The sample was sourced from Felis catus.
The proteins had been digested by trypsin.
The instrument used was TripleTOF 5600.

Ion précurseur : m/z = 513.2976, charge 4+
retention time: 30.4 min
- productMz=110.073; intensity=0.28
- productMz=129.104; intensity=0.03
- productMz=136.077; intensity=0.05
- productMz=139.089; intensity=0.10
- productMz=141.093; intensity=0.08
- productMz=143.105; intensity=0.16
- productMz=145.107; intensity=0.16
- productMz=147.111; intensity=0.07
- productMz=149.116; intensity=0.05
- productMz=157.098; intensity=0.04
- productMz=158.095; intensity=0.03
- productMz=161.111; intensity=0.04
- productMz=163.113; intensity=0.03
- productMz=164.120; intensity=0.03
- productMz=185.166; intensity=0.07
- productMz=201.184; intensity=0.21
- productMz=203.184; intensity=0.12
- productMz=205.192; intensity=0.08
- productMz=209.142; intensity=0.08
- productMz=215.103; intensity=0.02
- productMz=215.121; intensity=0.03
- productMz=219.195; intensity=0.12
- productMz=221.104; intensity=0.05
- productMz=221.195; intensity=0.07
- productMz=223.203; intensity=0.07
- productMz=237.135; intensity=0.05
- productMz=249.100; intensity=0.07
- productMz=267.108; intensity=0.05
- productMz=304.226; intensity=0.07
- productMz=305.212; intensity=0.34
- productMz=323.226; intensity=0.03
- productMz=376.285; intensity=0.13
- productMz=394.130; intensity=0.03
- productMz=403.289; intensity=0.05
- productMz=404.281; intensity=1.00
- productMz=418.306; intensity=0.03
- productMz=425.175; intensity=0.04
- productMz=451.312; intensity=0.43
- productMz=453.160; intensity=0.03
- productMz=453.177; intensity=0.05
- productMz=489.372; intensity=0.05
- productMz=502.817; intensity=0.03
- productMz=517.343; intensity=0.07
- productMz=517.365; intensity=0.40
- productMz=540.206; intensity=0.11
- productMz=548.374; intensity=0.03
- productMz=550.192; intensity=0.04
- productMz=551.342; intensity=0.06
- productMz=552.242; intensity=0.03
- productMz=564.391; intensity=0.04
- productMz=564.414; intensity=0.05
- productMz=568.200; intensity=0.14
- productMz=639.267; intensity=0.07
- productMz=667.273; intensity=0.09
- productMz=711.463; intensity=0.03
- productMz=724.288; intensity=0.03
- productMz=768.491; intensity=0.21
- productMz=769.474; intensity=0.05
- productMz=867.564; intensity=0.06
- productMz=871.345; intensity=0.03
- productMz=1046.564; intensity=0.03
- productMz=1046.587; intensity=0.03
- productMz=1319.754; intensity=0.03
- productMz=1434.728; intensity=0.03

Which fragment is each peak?
110.07 (imm(H)), 129.10 (int(VG-28)), 157.10 (int(VG)), 215.10 (int(VD)), 237.14 (int(HV)), 249.10 (int(EH-18)), 267.11 (int(EH)), 305.21 (whole tag), 376.29 (a1), 404.28 (b1), 451.31 (y1), 489.37 (a2), 502.82 (y6(2+)), 517.37 (b2), 711.46 (y3), 768.49 (y4), 867.56 (y5), 1046.56 (b7), 1434.73 (y10)

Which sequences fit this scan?
[iTRAQ8plex]-VLVDGEEHVGFLK[iTRAQ8plex] (99%)

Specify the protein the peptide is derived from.
Endoplasmic reticulum membrane protein complex subunit 7 (EMC7, A0ABI7YUI8), residues 66 to 78.

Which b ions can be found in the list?
b1, b2 and b7.

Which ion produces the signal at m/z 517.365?
The peak at m/z 517.365 is b2: the first 2 residues (VL), charge 1+.

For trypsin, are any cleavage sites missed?
None.